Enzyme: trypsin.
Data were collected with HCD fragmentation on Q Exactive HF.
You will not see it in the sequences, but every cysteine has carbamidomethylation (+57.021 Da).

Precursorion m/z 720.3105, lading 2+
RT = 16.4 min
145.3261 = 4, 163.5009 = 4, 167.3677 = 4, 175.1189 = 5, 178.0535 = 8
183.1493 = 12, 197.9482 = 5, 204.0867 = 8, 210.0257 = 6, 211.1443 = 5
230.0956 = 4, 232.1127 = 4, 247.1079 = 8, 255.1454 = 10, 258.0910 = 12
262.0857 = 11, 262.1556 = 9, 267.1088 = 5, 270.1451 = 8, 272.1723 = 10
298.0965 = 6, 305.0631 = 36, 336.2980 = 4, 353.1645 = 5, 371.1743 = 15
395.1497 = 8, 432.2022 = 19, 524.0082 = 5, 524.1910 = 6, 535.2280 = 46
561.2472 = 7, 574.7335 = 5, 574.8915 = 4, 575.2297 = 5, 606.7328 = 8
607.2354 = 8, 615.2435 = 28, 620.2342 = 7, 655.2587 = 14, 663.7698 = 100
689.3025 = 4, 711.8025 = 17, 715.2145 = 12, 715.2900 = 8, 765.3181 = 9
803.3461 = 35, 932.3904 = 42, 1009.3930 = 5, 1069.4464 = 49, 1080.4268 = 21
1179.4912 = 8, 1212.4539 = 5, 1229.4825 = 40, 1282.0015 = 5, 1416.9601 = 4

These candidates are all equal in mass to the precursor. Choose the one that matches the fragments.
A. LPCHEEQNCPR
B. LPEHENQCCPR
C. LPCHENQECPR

It is C, LPCHENQECPR. Looking at matched b and y ions, we get 12 for A, 7 for B and 14 for C.

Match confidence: confident
Fragment matches: 175.1189 (y1), 183.1493 (a2), 211.1443 (b2), 230.0956 (internal PC-CO), 255.1454 (y2-NH3), 258.0910 (internal PC), 267.1088 (internal HE), 272.1723 (y2), 298.0965 (internal CH), 353.1645 (b3-H2O), 371.1743 (b3), 395.1497 (internal PCH), 432.2022 (y3), 524.1910 (internal PCHE), 535.2280 (y8++), 561.2472 (y4), 606.7328 (y9-NH3++), 607.2354 (y9-NH3++ isotope), 615.2435 (y9++), 655.2587 (y10-NH3++), 663.7698 (y10++), 689.3025 (y5), 711.8025 (prec-NH3++), 803.3461 (y6), 932.3904 (y7), 1069.4464 (y8), 1212.4539 (y9-NH3), 1229.4825 (y9)